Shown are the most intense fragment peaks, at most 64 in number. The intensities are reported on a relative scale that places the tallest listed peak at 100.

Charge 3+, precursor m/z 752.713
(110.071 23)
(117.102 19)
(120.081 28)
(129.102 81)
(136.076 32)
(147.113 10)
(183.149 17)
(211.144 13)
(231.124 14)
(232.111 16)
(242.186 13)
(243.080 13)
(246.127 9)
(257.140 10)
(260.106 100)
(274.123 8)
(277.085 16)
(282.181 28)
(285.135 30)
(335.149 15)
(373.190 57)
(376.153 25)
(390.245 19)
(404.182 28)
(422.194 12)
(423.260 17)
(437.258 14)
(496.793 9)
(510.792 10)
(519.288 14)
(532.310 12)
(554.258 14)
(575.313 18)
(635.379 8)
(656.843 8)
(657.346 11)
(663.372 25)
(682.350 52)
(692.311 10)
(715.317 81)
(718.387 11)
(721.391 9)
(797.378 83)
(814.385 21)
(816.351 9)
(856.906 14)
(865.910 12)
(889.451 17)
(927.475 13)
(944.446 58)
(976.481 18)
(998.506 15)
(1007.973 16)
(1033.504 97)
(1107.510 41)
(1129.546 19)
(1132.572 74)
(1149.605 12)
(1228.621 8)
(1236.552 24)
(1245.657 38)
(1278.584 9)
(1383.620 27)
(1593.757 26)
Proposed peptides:
1. LKHFHPLFEYFDYESRK (very strong)
Modified residues: none
Calculated monoisotopic mass: 2255.1164 Da
Explained intensity: 48%
Bond coverage: 12 of 16
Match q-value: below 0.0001
Protein match: Vacuolar protein sorting-associated protein 35 (VPS35, Q96QK1)
Location: 418-434
Observed mass: 2255.117 Da
Fragment annotation:
(110.071 23) (imm. H)
(117.102 19) (?)
(120.081 28) (imm. F)
(129.102 81) (y1-18)
(136.076 32) (imm. Y)
(147.113 10) (y1)
(183.149 17) (int PL-28)
(211.144 13) (int PL)
(231.124 14) (?)
(232.111 16) (?)
(242.186 13) (b2)
(243.080 13) (?)
(246.127 9) (?)
(257.140 10) (int HF-28)
(260.106 100) (?)
(274.123 8) (?)
(277.085 16) (?)
(282.181 28) (?)
(285.135 30) (int HF)
(335.149 15) (?)
(373.190 57) (?)
(376.153 25) (?)
(390.245 19) (y3)
(404.182 28) (?)
(422.194 12) (int HFH)
(423.260 17) (?)
(437.258 14) (b7^2)
(496.793 9) (?)
(510.792 10) (b8^2)
(519.288 14) (y4)
(532.310 12) (?)
(554.258 14) (y8^2)
(575.313 18) (b9^2)
(635.379 8) (a5)
(656.843 8) (b10^2)
(657.346 11) (b10^2 iso1)
(663.372 25) (b5)
(682.350 52) (y5)
(692.311 10) (y10^2)
(715.317 81) (?)
(718.387 11) (?)
(721.391 9) (?)
(797.378 83) (y6)
(814.385 21) (?)
(816.351 9) (?)
(856.906 14) (y13-18^2)
(865.910 12) (y13^2)
(889.451 17) (?)
(927.475 13) (?)
(944.446 58) (y7)
(976.481 18) (?)
(998.506 15) (?)
(1007.973 16) (y15^2)
(1033.504 97) (?)
(1107.510 41) (y8)
(1129.546 19) (?)
(1132.572 74) (?)
(1149.605 12) (?)
(1228.621 8) (?)
(1236.552 24) (y9)
(1245.657 38) (?)
(1278.584 9) (?)
(1383.620 27) (y10)
(1593.757 26) (y12)
Likely also present: VC(+57.02)IVGSGNWGSAVAK/2 at m/z 752.88, with 260.106 b2 | 373.190 b3 | 532.310 y6 | 718.387 y7 | 889.451 y9 | 976.481 y10 | 1033.504 y11 | 1132.572 y12 | 1245.657 y13

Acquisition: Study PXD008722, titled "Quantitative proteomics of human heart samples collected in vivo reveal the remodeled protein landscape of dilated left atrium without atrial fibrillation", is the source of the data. Material from Homo sapiens was analysed. Conditions of this sample: material: right atrium biopsy; clinical group: mitral valve regurgitation; fraction: 6. Digestion was done with trypsin. MS/MS on Q Exactive, fragmentation by HCD.